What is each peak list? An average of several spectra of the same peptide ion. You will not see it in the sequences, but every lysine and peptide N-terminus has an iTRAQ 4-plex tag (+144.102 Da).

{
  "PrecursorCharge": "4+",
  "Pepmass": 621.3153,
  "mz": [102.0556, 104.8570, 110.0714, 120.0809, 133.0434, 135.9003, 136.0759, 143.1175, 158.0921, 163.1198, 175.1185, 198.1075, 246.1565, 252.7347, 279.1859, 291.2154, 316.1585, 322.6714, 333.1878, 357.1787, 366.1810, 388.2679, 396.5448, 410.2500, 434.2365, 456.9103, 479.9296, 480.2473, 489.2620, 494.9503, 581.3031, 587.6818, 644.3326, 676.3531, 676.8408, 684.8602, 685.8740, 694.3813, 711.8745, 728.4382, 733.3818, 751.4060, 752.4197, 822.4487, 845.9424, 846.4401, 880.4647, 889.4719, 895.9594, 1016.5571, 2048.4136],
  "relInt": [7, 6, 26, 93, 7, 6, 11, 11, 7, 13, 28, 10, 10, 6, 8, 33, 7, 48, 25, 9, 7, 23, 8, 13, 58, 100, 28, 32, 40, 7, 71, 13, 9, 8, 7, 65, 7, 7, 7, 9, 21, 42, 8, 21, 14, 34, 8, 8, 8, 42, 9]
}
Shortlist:
  RPMDSLDARLS[Phospho]PPAGLFTSAR (prob. 85%)
  RPMDS[Phospho]LDARLSPPAGLFTSAR (prob. 15%)
Positional isomers that this scan does not fully resolve.
Mods: phosphorylation on S11 | Chemical formula: C101[13C]3H173N31[15N]O34PS | Monoisotopic mass: 2481.2321 Da | Intensity explained: 54% | Cleavages seen: 12 of 20 | Protein: Signal transducer and activator of transcription 5A (Stat5a, P42230) | Protein positions: 769-789
Peak identities (first sequence):
m/z 175.1185: y1
m/z 246.1565: y2
m/z 333.1878: y3
m/z 434.2365: y4
m/z 581.3031: y5
m/z 694.3813: y6
m/z 751.4060: y7
m/z 822.4487: y8
m/z 1016.5571: y10
m/z 644.3326: b4
m/z 322.6714: b4++
m/z 366.1810: b5++
m/z 480.2473: b7++
m/z 158.0921: y1-NH3
m/z 316.1585: y3-NH3
m/z 357.1787: b5-H2O++
m/z 684.8602: b11-H3PO4++
m/z 845.9424: b15-H3PO4++
m/z 120.0809: Imm-F
m/z 752.4197: y7 13C

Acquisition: The sample was sourced from Mus musculus. The fragments were produced by HCD.